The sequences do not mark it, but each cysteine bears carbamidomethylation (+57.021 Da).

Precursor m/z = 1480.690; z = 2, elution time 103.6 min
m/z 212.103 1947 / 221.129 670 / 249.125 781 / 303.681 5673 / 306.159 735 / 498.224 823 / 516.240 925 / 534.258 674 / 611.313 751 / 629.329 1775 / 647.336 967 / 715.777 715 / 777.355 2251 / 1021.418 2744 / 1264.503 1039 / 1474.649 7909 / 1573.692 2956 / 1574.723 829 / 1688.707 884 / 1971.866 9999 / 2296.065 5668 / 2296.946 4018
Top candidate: TFTTTLPNIPADDVPLGADEDENVEMR (90%)
PTMs: none
Formula: C126H198N32O48S
Calculated monoisotopic mass: 2959.3757 Da
Intensity explained: 70%
Cleavages seen: 9 of 26
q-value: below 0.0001
Protein match: Serine--tRNA ligase (serS, Q8DSB7)
Location: 99-125
Identified fragments: {"y2+": 306.159, "y6+": 777.355, "y8+": 1021.418, "y11+": 1264.503, "y13+": 1474.649, "y14+": 1573.692, "y18+": 1971.866, "y21+": 2296.065, "b2+": 249.125, "b5-H2O+": 534.258, "b6-H2O+": 647.336, "a2+": 221.129, "internal-PN": 212.103}

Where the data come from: Sample from Streptococcus mutans serotype C. Recorded for this sample: material: cytoplasmic membrane; medium: Terleckyj defined medium; genotype: wild type. Proteins were subjected to digestion with trypsin. Recorded on Q Exactive HF.